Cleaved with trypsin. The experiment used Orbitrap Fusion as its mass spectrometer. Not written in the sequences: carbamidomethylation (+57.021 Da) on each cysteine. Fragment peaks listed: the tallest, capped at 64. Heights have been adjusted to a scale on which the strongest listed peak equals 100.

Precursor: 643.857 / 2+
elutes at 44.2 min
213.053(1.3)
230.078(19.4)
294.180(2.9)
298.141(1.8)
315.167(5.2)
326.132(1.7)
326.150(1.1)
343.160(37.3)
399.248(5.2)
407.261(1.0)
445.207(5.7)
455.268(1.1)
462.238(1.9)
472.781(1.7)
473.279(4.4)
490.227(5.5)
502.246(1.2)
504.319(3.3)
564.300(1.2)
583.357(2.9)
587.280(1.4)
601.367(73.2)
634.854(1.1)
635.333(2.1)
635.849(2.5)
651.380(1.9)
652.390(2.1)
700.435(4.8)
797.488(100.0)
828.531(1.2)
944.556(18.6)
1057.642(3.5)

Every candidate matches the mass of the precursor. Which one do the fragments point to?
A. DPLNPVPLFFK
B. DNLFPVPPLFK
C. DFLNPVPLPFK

B

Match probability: 0.99
Peak labels:
| m/z | ion |
|---|---|
| 230.078 | b2 |
| 294.180 | y2 |
| 315.167 | a3 |
| 326.132 | b3-NH3 |
| 343.160 | b3 |
| 399.248 | y7(2+) |
| 407.261 | y3 |
| 472.781 | y8(2+) |
| 490.227 | b4 |
| 504.319 | y4 |
| 587.280 | b5 |
| 601.367 | y5 |
| 634.854 | p-H2O(2+) |
| 651.380 | internal-PVPPLF |
| 700.435 | y6 |
| 797.488 | y7 |
| 944.556 | y8 |
| 1057.642 | y9 |